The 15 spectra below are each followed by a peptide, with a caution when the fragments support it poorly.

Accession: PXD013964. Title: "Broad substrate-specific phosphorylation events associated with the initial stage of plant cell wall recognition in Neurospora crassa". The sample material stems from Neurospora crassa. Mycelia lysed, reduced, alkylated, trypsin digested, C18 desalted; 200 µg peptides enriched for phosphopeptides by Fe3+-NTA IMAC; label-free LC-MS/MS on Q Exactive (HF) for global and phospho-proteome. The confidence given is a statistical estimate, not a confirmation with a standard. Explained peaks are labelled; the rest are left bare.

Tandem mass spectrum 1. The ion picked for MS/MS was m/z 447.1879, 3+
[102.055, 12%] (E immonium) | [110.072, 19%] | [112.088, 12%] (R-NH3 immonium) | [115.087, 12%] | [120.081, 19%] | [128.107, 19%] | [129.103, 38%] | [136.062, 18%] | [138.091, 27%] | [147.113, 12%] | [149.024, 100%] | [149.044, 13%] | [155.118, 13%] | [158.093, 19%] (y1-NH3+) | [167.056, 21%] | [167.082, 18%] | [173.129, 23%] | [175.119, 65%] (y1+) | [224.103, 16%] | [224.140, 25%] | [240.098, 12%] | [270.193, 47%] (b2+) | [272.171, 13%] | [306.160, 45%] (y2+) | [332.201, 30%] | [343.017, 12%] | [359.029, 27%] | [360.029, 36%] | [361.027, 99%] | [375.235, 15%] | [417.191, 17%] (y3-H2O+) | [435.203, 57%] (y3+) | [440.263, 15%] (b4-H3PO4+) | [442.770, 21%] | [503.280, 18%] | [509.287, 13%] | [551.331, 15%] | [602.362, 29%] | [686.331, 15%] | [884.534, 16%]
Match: RLS(ph)TS(ph)SIEMR (outside chance, 20%); else RLS(ph)TSS(ph)IEMR (outside chance, 20%); else RLSTS(ph)S(ph)IEMR (outside chance, 20%); else RLST(ph)SS(ph)IEMR (outside chance, 15%)
These differ only in where the modification sits.

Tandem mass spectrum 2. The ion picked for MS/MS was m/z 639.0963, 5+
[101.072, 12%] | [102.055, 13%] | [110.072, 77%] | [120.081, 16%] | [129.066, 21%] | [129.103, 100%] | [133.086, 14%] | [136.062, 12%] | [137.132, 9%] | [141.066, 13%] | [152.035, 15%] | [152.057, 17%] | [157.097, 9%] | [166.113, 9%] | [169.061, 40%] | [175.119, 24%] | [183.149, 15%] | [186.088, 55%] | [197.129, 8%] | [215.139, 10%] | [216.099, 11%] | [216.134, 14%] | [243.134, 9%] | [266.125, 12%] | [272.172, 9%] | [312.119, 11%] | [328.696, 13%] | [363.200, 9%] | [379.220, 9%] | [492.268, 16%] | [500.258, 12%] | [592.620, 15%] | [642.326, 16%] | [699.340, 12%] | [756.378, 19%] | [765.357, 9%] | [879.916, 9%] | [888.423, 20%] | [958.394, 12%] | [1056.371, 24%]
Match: none found

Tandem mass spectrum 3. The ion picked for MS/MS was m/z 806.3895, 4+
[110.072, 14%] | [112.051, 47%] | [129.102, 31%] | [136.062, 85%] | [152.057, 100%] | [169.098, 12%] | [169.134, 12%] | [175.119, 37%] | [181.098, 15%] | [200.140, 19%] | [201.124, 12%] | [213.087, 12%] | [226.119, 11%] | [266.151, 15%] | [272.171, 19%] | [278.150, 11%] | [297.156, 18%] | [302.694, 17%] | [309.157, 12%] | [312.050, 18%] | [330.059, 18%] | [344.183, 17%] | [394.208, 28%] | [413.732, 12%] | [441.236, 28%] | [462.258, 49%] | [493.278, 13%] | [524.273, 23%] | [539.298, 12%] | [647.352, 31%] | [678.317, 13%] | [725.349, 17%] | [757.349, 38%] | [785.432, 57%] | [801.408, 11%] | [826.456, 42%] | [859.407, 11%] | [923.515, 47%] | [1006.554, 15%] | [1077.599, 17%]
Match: unknown

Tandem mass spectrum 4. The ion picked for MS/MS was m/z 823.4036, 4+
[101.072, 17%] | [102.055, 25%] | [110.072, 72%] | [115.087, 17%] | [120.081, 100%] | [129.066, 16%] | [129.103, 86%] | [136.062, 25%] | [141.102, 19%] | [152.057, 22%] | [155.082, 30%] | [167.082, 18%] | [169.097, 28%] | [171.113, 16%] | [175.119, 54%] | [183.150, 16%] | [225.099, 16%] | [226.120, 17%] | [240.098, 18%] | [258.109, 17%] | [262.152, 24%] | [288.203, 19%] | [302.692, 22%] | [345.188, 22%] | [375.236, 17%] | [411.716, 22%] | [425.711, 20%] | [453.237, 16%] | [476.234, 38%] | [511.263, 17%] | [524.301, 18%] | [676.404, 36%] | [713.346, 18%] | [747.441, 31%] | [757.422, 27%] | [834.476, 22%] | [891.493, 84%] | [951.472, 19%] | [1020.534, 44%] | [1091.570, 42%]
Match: unassigned

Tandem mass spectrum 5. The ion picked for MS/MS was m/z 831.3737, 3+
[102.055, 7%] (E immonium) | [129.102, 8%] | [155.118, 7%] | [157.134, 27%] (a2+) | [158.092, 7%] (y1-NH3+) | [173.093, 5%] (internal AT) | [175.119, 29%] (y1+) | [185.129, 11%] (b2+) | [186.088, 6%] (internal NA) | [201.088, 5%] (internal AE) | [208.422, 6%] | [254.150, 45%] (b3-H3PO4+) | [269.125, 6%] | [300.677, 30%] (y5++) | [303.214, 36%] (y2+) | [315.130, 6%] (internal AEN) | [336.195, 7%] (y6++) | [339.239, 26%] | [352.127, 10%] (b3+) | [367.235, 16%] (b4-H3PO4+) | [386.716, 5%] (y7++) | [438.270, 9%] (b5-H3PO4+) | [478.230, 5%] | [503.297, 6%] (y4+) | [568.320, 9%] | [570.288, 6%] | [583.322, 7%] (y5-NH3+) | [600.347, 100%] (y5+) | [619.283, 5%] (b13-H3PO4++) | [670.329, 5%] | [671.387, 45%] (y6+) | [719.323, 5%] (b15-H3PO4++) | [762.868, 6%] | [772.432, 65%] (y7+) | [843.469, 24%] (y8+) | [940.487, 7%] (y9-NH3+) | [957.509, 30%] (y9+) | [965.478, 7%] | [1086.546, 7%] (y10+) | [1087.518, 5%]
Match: ALS(ph)LASTKGGSS(ph)DAENATAPAEKR (outside chance, 30%); else ALS(ph)LASTKGGS(ph)SDAENATAPAEKR (outside chance, 20%); else ALS(ph)LAS(ph)TKGGSSDAENATAPAEKR (outside chance, 20%); else ALS(ph)LAST(ph)KGGSSDAENATAPAEKR (outside chance, 20%)
These differ only in where the modification sits.

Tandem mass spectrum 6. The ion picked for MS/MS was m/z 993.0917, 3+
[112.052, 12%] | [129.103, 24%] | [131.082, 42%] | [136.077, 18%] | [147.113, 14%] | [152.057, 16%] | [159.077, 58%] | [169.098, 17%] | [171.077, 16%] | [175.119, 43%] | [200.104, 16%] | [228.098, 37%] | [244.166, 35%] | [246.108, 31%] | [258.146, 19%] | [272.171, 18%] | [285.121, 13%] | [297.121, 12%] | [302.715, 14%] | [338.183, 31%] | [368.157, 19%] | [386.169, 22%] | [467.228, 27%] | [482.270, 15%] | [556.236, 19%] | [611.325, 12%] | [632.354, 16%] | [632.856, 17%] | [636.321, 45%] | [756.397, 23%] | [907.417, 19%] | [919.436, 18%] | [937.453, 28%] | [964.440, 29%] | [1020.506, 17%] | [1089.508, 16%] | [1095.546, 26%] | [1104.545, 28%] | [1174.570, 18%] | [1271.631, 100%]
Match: no reliable match

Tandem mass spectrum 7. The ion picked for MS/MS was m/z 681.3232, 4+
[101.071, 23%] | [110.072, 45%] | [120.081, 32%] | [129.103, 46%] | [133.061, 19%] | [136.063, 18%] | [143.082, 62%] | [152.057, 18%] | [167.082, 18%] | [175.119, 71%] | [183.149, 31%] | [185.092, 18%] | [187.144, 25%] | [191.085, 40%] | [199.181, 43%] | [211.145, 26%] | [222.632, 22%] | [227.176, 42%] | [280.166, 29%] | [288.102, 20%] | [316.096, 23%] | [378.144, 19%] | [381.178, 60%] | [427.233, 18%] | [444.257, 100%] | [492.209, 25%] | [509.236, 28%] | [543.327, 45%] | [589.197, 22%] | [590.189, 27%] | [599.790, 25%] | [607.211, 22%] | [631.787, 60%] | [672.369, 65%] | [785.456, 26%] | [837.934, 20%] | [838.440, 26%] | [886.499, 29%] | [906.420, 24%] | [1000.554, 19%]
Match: none found

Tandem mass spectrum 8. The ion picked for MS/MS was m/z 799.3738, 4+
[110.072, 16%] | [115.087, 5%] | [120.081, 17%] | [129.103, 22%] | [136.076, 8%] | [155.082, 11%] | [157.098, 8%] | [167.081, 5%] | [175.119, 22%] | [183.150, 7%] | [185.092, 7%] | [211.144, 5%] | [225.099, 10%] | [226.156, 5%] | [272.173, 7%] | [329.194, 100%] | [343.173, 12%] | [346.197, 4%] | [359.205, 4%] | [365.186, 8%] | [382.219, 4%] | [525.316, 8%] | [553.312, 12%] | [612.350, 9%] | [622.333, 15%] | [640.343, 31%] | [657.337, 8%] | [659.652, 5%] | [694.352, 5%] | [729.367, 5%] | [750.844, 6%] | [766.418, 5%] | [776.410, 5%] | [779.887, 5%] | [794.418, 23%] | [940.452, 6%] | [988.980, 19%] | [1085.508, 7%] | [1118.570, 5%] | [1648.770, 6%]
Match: none found

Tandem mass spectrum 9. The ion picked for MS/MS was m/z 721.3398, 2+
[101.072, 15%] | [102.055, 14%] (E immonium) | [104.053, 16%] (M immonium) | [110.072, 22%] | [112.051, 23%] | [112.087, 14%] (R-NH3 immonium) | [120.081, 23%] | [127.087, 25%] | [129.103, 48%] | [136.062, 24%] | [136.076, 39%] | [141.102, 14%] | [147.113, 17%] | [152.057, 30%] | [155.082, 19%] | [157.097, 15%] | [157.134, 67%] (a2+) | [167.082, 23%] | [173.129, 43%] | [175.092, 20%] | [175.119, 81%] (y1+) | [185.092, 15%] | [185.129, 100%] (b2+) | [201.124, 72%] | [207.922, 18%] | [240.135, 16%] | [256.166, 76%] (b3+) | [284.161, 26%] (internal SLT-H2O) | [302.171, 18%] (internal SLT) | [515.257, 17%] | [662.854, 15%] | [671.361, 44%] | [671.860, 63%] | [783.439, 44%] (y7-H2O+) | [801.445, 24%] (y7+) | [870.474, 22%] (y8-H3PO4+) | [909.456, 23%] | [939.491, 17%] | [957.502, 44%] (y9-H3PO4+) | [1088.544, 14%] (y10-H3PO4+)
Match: ALAMSS(ph)PSLTVER (probable, 90%)
Elemental formula: C57H101N16O23PS
Order taken from the database: A1-L2, M4-S6, P7-E12

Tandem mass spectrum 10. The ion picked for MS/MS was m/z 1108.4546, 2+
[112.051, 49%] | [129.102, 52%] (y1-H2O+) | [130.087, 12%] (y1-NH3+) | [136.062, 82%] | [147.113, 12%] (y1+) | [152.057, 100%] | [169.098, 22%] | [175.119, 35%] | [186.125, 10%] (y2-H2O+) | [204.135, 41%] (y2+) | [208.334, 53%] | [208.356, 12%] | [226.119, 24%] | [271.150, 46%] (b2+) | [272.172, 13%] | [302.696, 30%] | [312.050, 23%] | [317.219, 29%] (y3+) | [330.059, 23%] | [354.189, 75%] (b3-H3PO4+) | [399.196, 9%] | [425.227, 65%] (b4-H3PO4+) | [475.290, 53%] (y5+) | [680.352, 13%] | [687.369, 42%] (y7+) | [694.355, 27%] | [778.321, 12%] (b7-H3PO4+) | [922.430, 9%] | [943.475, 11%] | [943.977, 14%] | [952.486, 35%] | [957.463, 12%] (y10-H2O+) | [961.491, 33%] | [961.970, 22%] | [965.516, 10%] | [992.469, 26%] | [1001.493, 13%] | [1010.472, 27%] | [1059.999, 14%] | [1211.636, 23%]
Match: RNT(ph)ASS(ph)VAT(ph)LSSNPDGTLGK (outside chance, 15%); else RNT(ph)ASS(ph)VATLS(ph)SNPDGTLGK (outside chance, 15%); else RNT(ph)ASS(ph)VATLSS(ph)NPDGTLGK (outside chance, 15%); else RNT(ph)AS(ph)SVAT(ph)LSSNPDGTLGK (outside chance, 10%)
These differ only in where the modification sits.

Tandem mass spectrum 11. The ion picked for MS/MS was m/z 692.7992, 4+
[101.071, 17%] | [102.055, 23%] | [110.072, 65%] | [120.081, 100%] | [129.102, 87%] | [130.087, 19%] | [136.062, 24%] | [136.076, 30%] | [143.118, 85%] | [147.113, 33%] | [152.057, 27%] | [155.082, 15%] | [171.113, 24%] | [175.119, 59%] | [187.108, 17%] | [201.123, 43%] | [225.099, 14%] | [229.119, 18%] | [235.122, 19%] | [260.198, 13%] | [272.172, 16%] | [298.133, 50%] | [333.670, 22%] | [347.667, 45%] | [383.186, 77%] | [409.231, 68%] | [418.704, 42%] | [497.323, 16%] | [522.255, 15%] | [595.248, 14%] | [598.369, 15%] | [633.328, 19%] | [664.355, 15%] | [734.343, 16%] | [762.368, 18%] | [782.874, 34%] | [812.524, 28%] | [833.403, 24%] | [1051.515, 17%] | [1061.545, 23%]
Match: unknown

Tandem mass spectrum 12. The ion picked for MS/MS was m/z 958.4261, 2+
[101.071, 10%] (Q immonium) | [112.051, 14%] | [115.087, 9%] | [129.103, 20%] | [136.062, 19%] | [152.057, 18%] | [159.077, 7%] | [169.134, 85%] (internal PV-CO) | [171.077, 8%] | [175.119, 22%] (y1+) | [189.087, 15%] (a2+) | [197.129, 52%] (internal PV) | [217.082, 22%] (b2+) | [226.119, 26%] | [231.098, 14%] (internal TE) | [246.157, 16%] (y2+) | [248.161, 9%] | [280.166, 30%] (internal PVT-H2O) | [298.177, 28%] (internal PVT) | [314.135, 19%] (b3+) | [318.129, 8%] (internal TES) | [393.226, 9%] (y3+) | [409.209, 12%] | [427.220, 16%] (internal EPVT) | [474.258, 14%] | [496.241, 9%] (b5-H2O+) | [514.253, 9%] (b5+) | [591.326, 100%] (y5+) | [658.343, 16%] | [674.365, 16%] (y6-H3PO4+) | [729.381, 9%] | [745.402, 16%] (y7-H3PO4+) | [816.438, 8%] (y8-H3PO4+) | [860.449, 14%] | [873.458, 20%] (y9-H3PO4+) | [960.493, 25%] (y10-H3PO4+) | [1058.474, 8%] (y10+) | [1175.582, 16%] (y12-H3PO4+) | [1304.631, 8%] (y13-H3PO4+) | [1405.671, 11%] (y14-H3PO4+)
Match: SEPVTESQSGAAT(ph)PTFAR (secure, 99%)
Elemental formula: C77H123N22O33P
Order taken from the database: S1-E2, V4-T5, E6-Q8, S9-T13, P14-T15

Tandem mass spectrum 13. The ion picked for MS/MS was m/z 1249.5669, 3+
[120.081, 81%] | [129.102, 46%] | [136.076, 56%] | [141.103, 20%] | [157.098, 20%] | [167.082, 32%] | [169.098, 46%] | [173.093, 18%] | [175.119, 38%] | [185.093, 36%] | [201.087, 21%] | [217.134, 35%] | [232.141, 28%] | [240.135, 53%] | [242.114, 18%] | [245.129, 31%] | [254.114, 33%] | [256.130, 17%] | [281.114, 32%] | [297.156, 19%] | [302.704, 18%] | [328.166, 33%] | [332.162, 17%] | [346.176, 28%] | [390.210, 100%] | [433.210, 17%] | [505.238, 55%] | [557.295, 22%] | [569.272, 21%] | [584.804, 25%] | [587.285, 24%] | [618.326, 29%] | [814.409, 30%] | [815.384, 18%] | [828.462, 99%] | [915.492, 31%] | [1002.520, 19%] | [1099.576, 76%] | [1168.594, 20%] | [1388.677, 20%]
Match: none found

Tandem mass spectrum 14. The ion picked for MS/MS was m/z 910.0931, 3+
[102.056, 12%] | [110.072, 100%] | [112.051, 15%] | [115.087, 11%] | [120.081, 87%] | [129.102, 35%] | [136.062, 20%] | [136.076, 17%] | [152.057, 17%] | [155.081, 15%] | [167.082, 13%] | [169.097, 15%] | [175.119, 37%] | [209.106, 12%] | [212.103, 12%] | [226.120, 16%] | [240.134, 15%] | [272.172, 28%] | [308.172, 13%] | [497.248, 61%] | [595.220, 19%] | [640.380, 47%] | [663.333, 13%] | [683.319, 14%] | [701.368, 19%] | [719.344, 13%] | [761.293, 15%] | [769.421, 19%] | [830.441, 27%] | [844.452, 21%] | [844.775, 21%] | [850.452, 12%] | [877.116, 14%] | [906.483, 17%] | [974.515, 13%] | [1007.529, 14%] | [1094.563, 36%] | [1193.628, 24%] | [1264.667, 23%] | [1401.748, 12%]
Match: unknown

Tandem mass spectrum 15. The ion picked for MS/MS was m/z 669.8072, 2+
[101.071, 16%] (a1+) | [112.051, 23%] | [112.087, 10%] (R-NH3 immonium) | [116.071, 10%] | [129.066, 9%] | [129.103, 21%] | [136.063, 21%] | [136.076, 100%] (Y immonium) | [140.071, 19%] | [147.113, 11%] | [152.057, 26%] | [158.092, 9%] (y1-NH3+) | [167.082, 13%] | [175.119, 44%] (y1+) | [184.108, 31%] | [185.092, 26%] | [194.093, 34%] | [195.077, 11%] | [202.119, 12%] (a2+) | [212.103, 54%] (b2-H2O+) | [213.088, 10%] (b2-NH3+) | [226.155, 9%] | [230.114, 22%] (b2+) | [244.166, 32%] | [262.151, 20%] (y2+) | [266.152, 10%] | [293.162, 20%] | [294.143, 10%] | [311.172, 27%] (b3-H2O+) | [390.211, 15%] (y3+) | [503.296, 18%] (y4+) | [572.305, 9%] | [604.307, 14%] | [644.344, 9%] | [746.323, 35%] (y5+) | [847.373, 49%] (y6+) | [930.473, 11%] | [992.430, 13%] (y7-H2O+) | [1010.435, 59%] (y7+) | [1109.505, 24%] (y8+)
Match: QTVYTY(ph)IQSR (secure, 99%)
Elemental formula: C56H88N15O21P
Order taken from the database: Q1-T2